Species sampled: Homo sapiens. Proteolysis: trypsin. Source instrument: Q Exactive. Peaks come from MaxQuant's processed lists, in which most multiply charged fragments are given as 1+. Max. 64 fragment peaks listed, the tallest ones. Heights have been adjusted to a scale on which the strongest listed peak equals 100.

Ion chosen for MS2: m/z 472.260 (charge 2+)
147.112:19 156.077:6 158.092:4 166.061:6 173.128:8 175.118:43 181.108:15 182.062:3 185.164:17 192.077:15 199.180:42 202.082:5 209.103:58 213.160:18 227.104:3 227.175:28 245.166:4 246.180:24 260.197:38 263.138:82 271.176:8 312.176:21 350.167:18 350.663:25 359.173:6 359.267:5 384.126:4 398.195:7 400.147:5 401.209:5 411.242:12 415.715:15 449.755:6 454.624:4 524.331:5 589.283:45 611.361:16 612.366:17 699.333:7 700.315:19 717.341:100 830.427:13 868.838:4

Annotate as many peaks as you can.
175.12 (y1 +R), 312.18 (y2 +H), 589.28 (y4 +YN), 717.34 (y5 +Q), 359.17 (y5^2+), 830.43 (y6 +L), 415.72 (y6^2+), 227.18 (b2 +LL), 158.09 (y1-NH3), 700.32 (y5-NH3), 350.66 (y5-NH3^2+), 199.18 (a2)

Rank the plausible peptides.
LLQYNHR
How sure: near certain

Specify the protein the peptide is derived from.
Galectin-3 (LGALS3, P17931), residues 218 to 224.

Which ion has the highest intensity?
m/z 717.341 is labelled y5, which refers to the last 5 residues (QYNHR), charge 1+.